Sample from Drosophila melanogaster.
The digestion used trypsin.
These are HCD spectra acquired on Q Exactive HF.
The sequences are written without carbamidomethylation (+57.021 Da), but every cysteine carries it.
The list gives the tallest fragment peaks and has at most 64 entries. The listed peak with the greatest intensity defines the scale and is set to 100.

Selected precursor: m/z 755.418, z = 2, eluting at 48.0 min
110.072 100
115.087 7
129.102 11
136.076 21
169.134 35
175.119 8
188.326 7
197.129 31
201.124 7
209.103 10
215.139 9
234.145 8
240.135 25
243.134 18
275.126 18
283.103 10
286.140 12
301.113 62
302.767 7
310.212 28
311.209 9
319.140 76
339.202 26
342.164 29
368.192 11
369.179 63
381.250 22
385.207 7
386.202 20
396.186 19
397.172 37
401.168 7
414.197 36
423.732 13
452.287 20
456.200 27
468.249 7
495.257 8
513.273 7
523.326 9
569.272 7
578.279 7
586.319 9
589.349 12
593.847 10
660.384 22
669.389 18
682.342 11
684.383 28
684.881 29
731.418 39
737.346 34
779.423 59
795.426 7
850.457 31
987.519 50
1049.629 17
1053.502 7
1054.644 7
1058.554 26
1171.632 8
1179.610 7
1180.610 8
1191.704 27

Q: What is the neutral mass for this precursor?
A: 1508.821 Da = 2 × (m/z − 1.00728).

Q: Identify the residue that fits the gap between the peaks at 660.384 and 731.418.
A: Gap: 71.034 | Match: alanine (A) | Residue mass: 71.037

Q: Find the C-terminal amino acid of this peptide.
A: Y (tyrosine).

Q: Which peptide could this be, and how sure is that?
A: AAPVLAHAPLLHHY
Chance of being right: 99%

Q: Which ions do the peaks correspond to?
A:
319.140: y2
456.200: y3
779.423: y6
850.457: y7
987.519: y8
1058.554: y9
1171.632: y10
586.319: y10++
684.383: y12++
240.135: b3
339.202: b4
452.287: b5
523.326: b6
660.384: b7
731.418: b8
1054.644: b11
1191.704: b12
115.087: a2
311.209: a4
169.134: internal PV-CO
197.129: internal PV
209.103: internal AH
275.126: internal HH
310.212: internal PVL
381.250: internal APVL
589.349: internal PVLAHA
110.072: imm(H)
136.076: imm(Y)
684.881: y12++ 13C